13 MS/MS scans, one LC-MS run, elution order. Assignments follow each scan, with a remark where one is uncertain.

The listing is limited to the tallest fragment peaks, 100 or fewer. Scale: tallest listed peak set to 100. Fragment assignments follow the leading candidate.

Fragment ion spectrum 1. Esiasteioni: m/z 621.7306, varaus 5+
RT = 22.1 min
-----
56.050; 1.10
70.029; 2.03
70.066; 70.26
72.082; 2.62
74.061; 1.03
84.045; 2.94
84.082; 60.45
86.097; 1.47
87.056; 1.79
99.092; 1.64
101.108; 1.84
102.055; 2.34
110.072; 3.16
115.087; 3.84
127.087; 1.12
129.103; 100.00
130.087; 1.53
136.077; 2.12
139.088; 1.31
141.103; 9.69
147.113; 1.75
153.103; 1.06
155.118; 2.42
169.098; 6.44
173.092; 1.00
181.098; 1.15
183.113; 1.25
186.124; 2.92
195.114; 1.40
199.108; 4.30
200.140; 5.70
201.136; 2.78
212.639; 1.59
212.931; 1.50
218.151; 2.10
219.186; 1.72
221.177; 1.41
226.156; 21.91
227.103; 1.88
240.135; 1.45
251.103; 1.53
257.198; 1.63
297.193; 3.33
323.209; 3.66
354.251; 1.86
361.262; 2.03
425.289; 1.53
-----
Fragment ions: no ion series assigned
Call: unassigned

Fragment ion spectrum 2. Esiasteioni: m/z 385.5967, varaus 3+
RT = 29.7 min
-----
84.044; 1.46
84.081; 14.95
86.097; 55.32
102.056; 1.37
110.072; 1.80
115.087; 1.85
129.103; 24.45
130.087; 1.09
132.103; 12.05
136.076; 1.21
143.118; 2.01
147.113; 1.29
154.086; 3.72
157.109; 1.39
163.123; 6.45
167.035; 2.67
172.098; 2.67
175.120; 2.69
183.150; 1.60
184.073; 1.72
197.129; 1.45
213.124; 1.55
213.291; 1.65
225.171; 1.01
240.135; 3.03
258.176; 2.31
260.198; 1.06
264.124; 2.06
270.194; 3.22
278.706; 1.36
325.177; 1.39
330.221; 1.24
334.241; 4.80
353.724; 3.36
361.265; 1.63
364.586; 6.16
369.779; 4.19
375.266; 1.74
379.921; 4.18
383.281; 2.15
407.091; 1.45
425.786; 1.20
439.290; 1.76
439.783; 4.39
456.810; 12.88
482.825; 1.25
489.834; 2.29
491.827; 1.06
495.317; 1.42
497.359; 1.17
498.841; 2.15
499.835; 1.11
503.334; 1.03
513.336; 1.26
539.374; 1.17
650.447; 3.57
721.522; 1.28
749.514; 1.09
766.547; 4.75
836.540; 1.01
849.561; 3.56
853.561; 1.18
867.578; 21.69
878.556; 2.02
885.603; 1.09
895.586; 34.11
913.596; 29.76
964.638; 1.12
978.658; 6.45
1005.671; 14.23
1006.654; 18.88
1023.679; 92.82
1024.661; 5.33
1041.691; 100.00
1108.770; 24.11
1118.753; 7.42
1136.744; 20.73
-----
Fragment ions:
132.103 → y1 +I
260.198 → y2 +K
258.176 → y6^3+
885.603 → y7 +L
499.835 → y8^2+ +I
270.194 → b2 +RI
383.281 → b3 +L
539.374 → b4 +R
334.241 → b5^2+ +K
766.547 → b6 +V
895.586 → b7 +E
1023.679 → b8 +K
867.578 → y7-H2O
650.447 → b5-NH3
749.514 → b6-NH3
375.266 → b6-NH3^2+
878.556 → b7-NH3
439.290 → b7-H2O^2+
439.783 → b7-NH3^2+
1005.671 → b8-H2O
1006.654 → b8-NH3
503.334 → b8-H2O^2+
379.921 → precursor-NH3^3+
497.359 → LRKV internal
84.044 → imm. E-H2O
84.081 → imm. K-NH3
86.097 → imm. L/I
102.056 → imm. E
Call: RILRKVEKI (confidence 98%)
Bond coverage: 8 of 8; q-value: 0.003; Protein: Thymidylate synthase (TYMS, P04818); Species: Homo sapiens; Residues the ladder does not order: none

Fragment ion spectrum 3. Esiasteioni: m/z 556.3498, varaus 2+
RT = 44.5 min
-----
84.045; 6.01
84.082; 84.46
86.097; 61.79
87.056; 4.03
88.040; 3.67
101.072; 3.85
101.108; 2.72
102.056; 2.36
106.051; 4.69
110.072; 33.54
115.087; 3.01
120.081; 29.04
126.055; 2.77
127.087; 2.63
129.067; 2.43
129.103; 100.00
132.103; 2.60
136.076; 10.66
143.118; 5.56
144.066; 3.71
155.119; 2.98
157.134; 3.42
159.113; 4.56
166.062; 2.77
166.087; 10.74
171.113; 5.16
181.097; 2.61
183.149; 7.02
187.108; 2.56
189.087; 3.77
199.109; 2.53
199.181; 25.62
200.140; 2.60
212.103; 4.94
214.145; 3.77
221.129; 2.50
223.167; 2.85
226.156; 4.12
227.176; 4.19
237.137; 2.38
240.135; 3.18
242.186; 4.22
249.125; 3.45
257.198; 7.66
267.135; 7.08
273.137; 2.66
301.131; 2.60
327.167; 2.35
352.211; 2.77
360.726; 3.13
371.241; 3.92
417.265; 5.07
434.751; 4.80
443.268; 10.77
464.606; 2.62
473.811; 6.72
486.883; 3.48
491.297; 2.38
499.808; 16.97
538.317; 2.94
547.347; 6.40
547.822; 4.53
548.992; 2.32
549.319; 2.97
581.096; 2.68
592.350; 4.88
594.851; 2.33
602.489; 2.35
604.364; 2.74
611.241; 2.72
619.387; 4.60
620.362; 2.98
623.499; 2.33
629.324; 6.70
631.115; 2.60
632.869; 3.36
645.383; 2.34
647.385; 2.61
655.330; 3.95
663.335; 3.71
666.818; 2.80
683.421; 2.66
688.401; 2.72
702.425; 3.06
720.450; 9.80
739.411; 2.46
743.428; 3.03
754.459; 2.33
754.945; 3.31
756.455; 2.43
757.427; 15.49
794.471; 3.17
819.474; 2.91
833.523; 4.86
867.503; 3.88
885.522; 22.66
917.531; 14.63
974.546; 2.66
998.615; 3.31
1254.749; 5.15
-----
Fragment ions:
166.087 → y1 +F
267.135 → y2 +T
629.324 → y5 +KSF
757.427 → y6 +K
885.522 → y7 +K
443.268 → y7^2+
998.615 → y8 +L
499.808 → y8^2+
227.176 → b2 +IL
242.186 → b4^2+ +KK
473.811 → b8^2+
249.125 → y2-H2O
739.411 → y6-H2O
867.503 → y7-H2O
434.751 → y7-NH3^2+
491.297 → y8-NH3^2+
199.181 → a2
547.347 → precursor-H2O^2+
84.082 → imm. K-NH3
86.097 → imm. L/I
101.108 → imm. K
120.081 → imm. F
Call: ILKKKSFTF (confidence 90%)
Bond coverage: 6 of 8; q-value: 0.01; Protein: Pyridine nucleotide-disulfide oxidoreductase domain-containing protein 1 (PYROXD1, Q8WU10); Species: Homo sapiens; Residues the ladder does not order: K5-F7

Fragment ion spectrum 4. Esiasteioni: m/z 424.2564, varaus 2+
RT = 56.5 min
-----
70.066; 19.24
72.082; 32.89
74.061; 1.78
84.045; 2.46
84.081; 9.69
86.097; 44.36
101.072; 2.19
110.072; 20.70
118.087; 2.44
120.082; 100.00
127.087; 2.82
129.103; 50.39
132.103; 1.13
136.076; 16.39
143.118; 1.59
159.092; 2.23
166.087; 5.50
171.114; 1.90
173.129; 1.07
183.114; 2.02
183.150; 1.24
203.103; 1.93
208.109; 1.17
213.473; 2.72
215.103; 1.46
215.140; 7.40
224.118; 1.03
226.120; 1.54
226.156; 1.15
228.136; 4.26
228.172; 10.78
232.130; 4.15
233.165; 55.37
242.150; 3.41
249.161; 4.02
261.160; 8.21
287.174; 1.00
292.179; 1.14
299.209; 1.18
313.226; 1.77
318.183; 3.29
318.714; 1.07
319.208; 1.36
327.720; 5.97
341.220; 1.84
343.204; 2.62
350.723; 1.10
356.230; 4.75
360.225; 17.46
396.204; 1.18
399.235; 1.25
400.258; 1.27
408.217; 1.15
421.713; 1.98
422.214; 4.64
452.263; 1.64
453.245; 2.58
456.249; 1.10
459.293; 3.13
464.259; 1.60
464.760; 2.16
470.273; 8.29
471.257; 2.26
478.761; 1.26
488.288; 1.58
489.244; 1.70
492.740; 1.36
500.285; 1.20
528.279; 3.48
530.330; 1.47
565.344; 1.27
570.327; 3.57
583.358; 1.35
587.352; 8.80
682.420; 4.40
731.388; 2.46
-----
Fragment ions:
118.087 → y1 +V
232.130 → y2 +N
360.225 → y3 +K
459.293 → y4 +V
530.330 → y5 +A
587.352 → y6 +G
350.723 → y7^2+ +L
261.160 → b2 +FL
318.183 → b3 +G
488.288 → b5 +AV
215.103 → y2-NH3
570.327 → y6-NH3
470.273 → b5-H2O
233.165 → a2
143.118 → LG-CO internal
171.114 → LG internal
228.136 → GAV internal
228.172 → VK internal
242.150 → LGA internal
299.209 → AVK internal
341.220 → LGAV internal
356.230 → GAVK internal
72.082 → imm. V
84.081 → imm. K-NH3
86.097 → imm. L/I
120.082 → imm. F
Call: FLGAVKNV (confidence 98%)
Bond coverage: 7 of 7; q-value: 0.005; Protein: Epsilon-sarcoglycan (SGCE, O43556); Species: Homo sapiens; Residues the ladder does not order: none

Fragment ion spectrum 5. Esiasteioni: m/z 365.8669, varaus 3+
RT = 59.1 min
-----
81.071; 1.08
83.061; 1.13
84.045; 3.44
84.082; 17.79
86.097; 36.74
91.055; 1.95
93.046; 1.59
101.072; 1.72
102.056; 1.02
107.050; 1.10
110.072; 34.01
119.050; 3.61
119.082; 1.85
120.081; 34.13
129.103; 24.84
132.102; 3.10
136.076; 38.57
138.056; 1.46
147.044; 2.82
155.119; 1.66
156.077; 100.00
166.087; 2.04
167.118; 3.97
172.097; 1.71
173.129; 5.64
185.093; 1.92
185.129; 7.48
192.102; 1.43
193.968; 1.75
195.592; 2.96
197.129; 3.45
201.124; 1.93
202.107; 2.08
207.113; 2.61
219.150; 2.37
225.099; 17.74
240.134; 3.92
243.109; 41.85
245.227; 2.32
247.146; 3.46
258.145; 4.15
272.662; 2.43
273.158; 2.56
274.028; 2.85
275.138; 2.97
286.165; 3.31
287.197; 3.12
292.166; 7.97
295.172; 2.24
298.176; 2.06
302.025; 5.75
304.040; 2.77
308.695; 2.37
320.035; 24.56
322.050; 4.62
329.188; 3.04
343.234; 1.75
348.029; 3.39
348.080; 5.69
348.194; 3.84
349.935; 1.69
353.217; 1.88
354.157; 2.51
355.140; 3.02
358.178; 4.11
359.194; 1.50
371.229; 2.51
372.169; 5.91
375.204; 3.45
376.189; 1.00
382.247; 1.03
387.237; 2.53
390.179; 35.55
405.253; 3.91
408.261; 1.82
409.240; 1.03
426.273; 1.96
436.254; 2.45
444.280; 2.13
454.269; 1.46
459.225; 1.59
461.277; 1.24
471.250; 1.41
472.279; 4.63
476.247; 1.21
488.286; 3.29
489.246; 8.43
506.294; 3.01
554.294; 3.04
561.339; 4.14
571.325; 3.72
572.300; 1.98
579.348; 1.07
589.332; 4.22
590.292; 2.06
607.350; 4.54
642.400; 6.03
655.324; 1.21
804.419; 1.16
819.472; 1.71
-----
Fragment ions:
156.077 → y1 +H
243.109 → y2 +S
390.179 → y3 +F
195.592 → y3^2+
489.246 → y4 +V
590.292 → y5 +T
804.419 → y7 +IT
292.166 → b2 +YK
405.253 → b3 +I
506.294 → b4 +T
607.350 → b5 +T
225.099 → y2-H2O
372.169 → y3-H2O
275.138 → b2-NH3
387.237 → b3-H2O
488.286 → b4-H2O
589.332 → b5-H2O
295.172 → b5-H2O^2+
579.348 → a5
173.129 → TV-CO internal
201.124 → TV internal
219.150 → VF-CO internal
247.146 → VF internal
343.234 → KIT internal
348.194 → TVF internal
444.280 → KITT internal
84.082 → imm. K-NH3
86.097 → imm. L/I
110.072 → imm. H
120.081 → imm. F
136.076 → imm. Y
Call: YKITTVFSH (confidence 98%)
Bond coverage: 7 of 8; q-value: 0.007; Residues the ladder does not order: Y1-K2

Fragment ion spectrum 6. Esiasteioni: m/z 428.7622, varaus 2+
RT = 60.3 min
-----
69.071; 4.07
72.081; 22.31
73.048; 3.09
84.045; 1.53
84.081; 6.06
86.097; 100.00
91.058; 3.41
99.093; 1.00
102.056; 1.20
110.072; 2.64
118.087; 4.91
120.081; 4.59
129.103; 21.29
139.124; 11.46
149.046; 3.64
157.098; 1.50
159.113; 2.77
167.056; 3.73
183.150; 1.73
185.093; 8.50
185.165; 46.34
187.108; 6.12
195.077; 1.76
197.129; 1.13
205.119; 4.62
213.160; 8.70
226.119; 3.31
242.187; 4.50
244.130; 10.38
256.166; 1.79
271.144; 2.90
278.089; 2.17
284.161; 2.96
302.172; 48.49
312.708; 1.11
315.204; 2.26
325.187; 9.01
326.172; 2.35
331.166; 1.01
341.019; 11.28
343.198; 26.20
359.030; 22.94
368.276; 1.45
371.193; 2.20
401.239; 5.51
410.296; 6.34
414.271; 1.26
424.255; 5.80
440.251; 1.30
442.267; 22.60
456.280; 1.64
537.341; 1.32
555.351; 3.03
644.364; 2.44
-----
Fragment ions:
118.087 → y1 +V
205.119 → y2 +S
302.172 → y3 +P
401.239 → y4 +V
644.364 → y6 +DK
213.160 → b2 +IV
456.280 → b4 +DK
555.351 → b5 +V
187.108 → y2-H2O
284.161 → y3-H2O
256.166 → y5-H2O^2+
537.341 → b5-H2O
185.165 → a2
157.098 → PS-CO internal
185.093 → PS internal
197.129 → VP internal
244.130 → DK internal
343.198 → VDK internal
440.251 → DKVP internal
442.267 → VDKV internal
72.081 → imm. V
84.081 → imm. K-NH3
86.097 → imm. L/I
Call: IVDKVPSV (confidence 85%)
Bond coverage: 5 of 7; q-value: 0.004; Protein: Coatomer subunit gamma-1 (COPG1, Q9Y678); Species: Homo sapiens; Residues the ladder does not order: I1-V2, D3-K4

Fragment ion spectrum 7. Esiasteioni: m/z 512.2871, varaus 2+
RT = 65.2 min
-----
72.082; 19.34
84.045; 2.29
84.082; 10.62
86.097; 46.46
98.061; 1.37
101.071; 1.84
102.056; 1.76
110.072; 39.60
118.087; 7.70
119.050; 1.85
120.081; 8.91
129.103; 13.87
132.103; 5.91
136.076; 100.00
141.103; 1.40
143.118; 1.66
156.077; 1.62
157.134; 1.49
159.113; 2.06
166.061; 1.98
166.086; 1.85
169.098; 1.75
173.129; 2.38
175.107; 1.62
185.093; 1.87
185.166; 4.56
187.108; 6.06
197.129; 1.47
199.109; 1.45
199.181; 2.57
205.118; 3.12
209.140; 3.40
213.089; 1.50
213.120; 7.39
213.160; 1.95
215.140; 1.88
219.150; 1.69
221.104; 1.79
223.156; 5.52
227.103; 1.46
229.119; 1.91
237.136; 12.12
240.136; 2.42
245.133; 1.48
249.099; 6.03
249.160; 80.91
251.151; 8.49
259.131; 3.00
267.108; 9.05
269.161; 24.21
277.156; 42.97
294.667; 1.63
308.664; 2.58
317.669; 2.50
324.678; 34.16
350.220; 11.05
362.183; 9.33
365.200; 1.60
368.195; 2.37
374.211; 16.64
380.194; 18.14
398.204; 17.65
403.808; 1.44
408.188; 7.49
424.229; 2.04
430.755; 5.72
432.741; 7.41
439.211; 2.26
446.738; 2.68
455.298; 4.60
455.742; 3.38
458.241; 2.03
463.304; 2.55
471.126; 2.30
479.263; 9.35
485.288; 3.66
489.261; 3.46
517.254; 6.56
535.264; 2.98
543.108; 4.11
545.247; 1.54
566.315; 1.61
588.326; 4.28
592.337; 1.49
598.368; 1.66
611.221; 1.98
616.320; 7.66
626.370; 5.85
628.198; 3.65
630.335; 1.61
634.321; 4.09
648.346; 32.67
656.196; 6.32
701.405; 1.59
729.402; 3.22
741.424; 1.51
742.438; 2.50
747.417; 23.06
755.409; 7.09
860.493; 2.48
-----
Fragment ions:
132.103 → y1 +L
269.161 → y2 +H
398.204 → y3 +E
648.346 → y5 +HI
324.678 → y5^2+
747.417 → y6 +V
374.211 → y6^2+
860.493 → y7 +L
430.755 → y7^2+
277.156 → b2 +YL
626.370 → b5 +VHI
755.409 → b6 +E
446.738 → b7^2+ +H
251.151 → y2-H2O
380.194 → y3-H2O
630.335 → y5-H2O
729.402 → y6-H2O
249.160 → a2
598.368 → a5
185.166 → LV-CO internal
209.140 → VH-CO internal
213.160 → LV internal
237.136 → VH internal
249.099 → EH-H2O internal
267.108 → EH internal
350.220 → LVH internal
463.304 → LVHI internal
479.263 → VHIE internal
517.254 → HIEH internal
72.082 → imm. V
84.045 → imm. E-H2O
86.097 → imm. L/I
102.056 → imm. E
110.072 → imm. H
136.076 → imm. Y
Call: YLVHIEHL (confidence 85%)
Bond coverage: 6 of 7; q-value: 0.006; Protein: Colorectal mutant cancer protein (MCC, P23508); Species: Homo sapiens; Residues the ladder does not order: H4-I5

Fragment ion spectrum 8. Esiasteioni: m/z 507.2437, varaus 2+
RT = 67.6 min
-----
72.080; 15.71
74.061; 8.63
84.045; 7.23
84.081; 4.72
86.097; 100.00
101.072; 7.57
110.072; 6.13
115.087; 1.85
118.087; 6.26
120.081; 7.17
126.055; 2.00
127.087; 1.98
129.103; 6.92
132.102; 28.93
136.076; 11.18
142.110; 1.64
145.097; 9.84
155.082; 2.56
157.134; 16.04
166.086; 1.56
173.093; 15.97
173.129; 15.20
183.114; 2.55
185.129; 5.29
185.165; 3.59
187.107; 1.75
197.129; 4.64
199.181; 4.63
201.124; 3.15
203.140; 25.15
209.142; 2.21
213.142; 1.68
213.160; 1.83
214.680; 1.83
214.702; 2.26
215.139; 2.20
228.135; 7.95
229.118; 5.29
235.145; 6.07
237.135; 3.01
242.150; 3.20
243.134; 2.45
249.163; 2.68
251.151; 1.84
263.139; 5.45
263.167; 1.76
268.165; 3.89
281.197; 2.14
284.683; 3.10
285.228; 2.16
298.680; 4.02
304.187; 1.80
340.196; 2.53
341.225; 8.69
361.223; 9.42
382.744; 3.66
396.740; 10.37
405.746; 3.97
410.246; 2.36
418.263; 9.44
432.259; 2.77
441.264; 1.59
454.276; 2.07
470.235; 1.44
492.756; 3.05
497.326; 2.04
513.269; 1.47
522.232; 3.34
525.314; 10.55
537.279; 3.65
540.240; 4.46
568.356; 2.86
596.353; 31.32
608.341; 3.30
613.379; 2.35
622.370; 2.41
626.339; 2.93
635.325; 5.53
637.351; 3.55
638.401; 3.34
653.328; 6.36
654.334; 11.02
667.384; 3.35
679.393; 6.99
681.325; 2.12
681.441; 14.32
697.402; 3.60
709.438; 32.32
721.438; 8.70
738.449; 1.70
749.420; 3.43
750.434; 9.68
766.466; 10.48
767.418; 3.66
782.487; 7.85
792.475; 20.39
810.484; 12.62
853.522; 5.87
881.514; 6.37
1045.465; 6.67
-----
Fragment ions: no ion series assigned
Call: unidentified

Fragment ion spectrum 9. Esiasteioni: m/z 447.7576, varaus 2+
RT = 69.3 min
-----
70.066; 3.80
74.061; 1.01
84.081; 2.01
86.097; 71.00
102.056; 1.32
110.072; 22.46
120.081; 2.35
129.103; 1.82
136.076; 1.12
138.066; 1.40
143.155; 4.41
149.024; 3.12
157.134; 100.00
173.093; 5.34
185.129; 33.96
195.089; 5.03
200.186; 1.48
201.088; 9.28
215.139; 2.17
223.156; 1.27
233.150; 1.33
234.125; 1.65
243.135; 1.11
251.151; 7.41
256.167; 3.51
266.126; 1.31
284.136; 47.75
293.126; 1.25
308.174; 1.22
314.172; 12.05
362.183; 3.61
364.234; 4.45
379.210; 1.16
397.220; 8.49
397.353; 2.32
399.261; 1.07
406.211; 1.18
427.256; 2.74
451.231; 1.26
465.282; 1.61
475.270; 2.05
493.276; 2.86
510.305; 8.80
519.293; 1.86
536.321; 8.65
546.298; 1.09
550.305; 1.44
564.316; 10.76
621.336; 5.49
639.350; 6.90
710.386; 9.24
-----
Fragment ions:
284.136 → y3 +HGA
397.220 → y4 +L
510.305 → y5 +L
639.350 → y6 +E
710.386 → y7 +A
185.129 → b2 +AL
256.167 → b3 +A
266.126 → y3-H2O
379.210 → y4-H2O
621.336 → y6-H2O
157.134 → a2
173.093 → AE-CO internal
195.089 → HG internal
201.088 → AE internal
215.139 → EL-CO internal
223.156 → LH-CO internal
243.135 → EL internal
251.151 → LH internal
308.174 → LHG internal
314.172 → LAE internal
364.234 → LLH internal
427.256 → LAEL internal
493.276 → ELLH internal
86.097 → imm. L/I
102.056 → imm. E
110.072 → imm. H
Call: ALAELLHGA (confidence 90%)
Bond coverage: 5 of 8; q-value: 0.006; Protein: Seizure 6-like protein 2 (SEZ6L2, Q6UXD5); Species: Homo sapiens; Residues the ladder does not order: A1-L2, H7-A9

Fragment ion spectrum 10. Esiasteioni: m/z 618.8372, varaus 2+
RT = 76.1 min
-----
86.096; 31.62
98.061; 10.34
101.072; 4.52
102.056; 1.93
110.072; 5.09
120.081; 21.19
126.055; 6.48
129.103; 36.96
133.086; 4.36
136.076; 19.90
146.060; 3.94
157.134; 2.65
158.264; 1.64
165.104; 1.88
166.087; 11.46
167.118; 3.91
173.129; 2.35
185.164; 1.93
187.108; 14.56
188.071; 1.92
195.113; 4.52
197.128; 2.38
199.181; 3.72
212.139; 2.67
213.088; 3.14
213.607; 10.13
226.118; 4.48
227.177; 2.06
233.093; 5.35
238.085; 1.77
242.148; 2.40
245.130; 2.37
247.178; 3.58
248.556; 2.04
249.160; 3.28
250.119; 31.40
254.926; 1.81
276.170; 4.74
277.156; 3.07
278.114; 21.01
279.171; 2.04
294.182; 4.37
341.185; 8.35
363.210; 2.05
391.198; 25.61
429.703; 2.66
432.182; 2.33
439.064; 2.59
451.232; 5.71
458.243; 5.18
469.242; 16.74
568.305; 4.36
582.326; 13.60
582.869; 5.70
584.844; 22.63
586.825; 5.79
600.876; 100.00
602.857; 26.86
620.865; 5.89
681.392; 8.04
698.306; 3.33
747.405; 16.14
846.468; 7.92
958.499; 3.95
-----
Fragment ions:
166.087 → y1 +F
279.171 → y2 +I
747.405 → y6
846.468 → y7 +V
278.114 → b2 +NY
391.198 → b3 +I
958.499 → b8
250.119 → a2
341.185 → PDK internal
469.242 → PDKQ internal
582.326 → PDKQI internal
86.096 → imm. L/I
101.072 → imm. Q
120.081 → imm. F
136.076 → imm. Y
Call: NYIVPDKQIF (confidence 70%)

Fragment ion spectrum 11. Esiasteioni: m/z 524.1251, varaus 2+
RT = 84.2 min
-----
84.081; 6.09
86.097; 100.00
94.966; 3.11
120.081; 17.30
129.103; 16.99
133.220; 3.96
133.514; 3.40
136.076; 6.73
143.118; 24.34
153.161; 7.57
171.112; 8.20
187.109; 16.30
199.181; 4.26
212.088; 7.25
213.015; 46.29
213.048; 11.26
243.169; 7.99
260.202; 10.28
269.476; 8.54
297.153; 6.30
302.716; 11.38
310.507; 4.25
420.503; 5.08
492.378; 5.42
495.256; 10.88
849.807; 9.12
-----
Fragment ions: no ion series assigned
Call: no peptide assigned

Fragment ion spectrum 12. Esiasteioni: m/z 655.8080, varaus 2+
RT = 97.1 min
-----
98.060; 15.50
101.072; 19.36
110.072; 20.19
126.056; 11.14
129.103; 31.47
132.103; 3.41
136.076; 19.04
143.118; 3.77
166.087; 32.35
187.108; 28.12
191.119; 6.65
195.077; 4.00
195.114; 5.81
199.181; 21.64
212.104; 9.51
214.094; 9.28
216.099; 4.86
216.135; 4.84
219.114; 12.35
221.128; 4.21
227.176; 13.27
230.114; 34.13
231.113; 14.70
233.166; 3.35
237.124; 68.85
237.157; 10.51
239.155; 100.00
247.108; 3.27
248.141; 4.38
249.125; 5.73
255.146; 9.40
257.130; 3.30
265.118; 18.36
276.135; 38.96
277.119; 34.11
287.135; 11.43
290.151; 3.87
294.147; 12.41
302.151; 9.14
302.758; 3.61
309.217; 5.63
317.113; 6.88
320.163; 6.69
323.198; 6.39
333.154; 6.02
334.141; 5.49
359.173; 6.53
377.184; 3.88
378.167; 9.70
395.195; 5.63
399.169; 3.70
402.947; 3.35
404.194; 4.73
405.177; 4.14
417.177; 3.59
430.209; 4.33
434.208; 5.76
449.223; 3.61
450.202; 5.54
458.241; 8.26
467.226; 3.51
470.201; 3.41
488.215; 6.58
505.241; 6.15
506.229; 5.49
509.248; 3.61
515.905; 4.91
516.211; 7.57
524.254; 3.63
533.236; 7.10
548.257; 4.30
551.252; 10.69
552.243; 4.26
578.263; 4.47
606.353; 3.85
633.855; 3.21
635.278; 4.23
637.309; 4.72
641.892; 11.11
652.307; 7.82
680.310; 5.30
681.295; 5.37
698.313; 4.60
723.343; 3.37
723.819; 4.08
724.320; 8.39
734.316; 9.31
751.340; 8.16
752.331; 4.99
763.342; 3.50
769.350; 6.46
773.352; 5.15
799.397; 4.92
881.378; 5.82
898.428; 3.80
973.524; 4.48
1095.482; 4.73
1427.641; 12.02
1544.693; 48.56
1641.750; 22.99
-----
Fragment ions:
166.087 → y1 +F
294.147 → y2 +Q
395.195 → y3 +T
265.118 → b2 +TY
551.252 → b5 +TNA
698.313 → b6 +F
769.350 → b7 +A
276.135 → y2-H2O
277.119 → y2-NH3
377.184 → y3-H2O
378.167 → y3-NH3
524.254 → y4-H2O
247.108 → b2-H2O
533.236 → b5-H2O
680.310 → b6-H2O
681.295 → b6-NH3
751.340 → b7-H2O
752.331 → b7-NH3
237.124 → a2
287.135 → TNA internal
290.151 → AFA internal
302.151 → AFT-H2O internal
320.163 → AFT internal
333.154 → NAF internal
404.194 → NAFA internal
450.202 → YTNA internal
467.226 → FAFT internal
101.072 → imm. Q
136.076 → imm. Y
Call: TYTNAFAFTQF (confidence 99%)
Bond coverage: 7 of 10; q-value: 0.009; Protein: Equilibrative nucleobase transporter 1 (SLC43A3, Q8NBI5); Species: Homo sapiens; Residues the ladder does not order: T1-Y2, T3-A5

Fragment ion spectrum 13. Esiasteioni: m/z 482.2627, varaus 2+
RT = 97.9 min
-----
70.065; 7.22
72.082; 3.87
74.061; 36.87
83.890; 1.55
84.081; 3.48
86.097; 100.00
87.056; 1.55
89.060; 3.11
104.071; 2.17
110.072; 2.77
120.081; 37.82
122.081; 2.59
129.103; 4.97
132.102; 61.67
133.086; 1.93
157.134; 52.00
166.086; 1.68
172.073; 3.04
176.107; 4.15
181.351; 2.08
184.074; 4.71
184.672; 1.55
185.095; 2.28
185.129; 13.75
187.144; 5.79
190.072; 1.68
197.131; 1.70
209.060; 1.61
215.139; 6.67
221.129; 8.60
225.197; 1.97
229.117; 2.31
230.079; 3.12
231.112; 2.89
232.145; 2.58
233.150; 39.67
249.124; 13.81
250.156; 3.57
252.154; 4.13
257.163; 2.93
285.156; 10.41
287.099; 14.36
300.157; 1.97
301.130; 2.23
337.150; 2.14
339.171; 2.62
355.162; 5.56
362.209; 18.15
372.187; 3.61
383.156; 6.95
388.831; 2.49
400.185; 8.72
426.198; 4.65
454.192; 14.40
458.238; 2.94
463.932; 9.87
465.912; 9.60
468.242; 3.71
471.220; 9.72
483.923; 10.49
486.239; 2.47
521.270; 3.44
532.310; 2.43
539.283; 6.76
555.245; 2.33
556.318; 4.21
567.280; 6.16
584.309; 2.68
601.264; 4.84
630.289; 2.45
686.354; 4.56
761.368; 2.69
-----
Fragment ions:
132.102 → y1 +L
233.150 → y2 +T
185.129 → b2 +AL
300.157 → b3 +D
471.220 → b5 +NG
584.309 → b6 +L
215.139 → y2-H2O
362.209 → y3-H2O
532.310 → y5-H2O
454.192 → b5-NH3
567.280 → b6-NH3
157.134 → a2
172.073 → NG internal
221.129 → FT-CO internal
229.117 → LD internal
230.079 → DN internal
231.112 → FT-H2O internal
249.124 → FT internal
285.156 → NGL internal
287.099 → DNG internal
400.185 → LDNG internal
74.061 → imm. T
86.097 → imm. L/I
87.056 → imm. N
120.081 → imm. F
Call: ALDNGLFTL (confidence 90%)
Bond coverage: 6 of 8; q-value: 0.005; Protein: Protein FRG1 (FRG1, Q14331); Species: Homo sapiens; Residues the ladder does not order: A1-L2, N4-G5

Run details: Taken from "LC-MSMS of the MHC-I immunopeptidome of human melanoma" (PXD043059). Species of origin: Homo sapiens. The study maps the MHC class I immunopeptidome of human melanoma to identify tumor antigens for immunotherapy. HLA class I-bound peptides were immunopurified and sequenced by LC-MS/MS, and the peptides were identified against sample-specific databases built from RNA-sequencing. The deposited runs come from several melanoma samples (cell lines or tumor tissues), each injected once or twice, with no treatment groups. Experimental condition: extract: MHC class I immunoprecipitated peptides. Enzyme: none (no digestion step). Instrument | orbitrap.